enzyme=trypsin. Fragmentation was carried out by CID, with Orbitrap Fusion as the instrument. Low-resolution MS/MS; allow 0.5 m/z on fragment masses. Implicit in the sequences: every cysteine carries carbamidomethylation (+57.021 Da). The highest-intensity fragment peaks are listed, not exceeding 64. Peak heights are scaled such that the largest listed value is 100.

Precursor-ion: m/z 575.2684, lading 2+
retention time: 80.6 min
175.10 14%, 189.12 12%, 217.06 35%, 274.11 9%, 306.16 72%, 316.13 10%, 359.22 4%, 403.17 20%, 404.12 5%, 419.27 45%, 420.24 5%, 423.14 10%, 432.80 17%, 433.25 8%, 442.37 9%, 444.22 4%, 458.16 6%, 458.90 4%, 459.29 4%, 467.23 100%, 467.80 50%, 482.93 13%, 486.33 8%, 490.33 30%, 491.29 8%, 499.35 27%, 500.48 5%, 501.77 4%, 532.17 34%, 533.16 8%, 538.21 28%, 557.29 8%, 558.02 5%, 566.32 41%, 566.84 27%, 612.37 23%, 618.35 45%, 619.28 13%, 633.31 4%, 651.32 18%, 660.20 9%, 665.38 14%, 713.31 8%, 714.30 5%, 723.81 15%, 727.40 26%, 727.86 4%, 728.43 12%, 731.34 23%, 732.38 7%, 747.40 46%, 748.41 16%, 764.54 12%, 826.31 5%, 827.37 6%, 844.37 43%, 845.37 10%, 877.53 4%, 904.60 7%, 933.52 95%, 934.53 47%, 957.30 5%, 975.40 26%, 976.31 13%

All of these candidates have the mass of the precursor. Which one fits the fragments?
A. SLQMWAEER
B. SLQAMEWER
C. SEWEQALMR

SEWEQALMR, labeled C.

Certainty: confident
Peak assignments:
175.10: y1
189.12: a2
217.06: b2
306.16: y2
403.17: b3
404.12: b3 13C
419.27: y3
420.24: y3 13C
467.23: y7^2
490.33: y4
491.29: y4 13C
532.17: b4
533.16: b4 13C
566.32: prec-H2O^2
618.35: y5
619.28: y5 13C
660.20: b5
713.31: b6-H2O
731.34: b6
732.38: b6 13C
747.40: y6
748.41: y6 13C
826.31: b7-H2O
827.37: b7-NH3
844.37: b7
845.37: b7 13C
933.52: y7
934.53: y7 13C
975.40: b8
976.31: b8 13C